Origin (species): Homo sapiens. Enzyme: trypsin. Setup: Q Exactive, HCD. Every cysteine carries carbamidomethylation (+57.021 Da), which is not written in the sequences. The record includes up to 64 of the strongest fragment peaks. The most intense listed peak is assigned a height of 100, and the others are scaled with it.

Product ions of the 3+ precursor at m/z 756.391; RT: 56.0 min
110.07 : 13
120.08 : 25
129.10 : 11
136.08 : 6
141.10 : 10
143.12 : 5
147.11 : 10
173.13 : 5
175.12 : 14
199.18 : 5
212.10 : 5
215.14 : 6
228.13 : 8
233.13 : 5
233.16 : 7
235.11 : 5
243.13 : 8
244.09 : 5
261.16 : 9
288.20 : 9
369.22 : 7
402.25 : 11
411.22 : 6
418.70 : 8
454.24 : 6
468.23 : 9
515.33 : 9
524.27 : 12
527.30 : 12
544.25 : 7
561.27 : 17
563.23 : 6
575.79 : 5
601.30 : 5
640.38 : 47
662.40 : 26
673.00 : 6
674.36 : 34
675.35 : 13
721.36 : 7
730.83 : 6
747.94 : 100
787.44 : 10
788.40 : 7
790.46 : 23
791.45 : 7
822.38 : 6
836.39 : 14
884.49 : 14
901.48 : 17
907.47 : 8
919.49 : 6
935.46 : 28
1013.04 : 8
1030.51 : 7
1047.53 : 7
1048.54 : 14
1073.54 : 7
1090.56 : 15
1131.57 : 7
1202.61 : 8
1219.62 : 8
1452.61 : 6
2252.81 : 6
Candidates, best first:
#1 IRQELPFM(diox)ATENIIMAMVK (fairly high, 90%)
Mods: dioxidation on M8
Molecular formula: C99H167N25O29S3
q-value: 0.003
Stretches of unproven order: I1-Q3, A9-T10, E11-I13, I14-V18
Peak labels: 120.08 immonium F; 129.10 y(1)-H2O; 147.11 y(1); 369.22 b(6) 2+; 524.27 b(8) 2+; 527.30 b(4); 601.30 b(10)-H2O 2+; 640.38 b(5); 675.35 y(6)-NH3; 788.40 b(13) 2+; 884.49 b(7); 935.46 y(16) 2+; 1030.51 b(8)-NH3; 1047.53 b(8); 1048.54 y(9); 1202.61 b(10)-NH3; 1219.62 b(10)